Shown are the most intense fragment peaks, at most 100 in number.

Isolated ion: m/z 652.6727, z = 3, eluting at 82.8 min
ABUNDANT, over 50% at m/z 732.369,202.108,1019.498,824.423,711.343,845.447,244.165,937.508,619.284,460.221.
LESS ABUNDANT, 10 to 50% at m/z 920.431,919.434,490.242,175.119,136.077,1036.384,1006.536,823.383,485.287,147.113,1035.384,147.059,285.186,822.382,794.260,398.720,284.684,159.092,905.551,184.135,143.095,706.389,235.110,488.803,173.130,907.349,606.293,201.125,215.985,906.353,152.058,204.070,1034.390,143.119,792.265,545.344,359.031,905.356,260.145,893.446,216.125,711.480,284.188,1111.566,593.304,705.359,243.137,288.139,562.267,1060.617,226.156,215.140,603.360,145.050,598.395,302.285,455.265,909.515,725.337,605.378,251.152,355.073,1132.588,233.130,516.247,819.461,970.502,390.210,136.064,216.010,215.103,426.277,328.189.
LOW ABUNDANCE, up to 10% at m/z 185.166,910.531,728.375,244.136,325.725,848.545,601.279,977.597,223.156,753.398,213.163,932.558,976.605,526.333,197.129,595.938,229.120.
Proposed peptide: GPVREGDILC(pam)LLEWER - 90%
Elemental formula: C86H138N24O26S
Monoisotopic mass: 1954.9935 Da
Error: +1.4 ppm
Share of listed intensity explained: 31%
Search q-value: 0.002
Protein: 40S ribosomal protein S28 (Esi_0216_0041, D7FRM9)
Taxon: Ectocarpus siliculosus
Residues whose order the peaks leave open: G1-D7, W14-E15
Ions assigned: {"y5": 732.369, "y7": 1019.498, "b8": 824.423, "b7": 711.343, "y6": 845.447, "b9": 937.508, "y4": 619.284, "y3": 490.242, "y1": 175.119, "Imm-W": 159.092, "b10": 1111.566, "a3": 226.156, "a9": 909.515, "y8": 1132.588, "internal DILC(pam)": 516.247, "y4-H2O": 601.279}

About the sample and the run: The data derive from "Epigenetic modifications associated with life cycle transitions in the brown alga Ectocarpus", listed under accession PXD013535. The sample is from Ectocarpus siliculosus. Sample details: strain: Ec32; material: histones from isolated nuclei; extract: acid-extracted histones, SDS-PAGE gel band, protease digest. Enzyme used for proteolysis: trypsin. MS/MS on Q Exactive HF-X, fragmentation by HCD.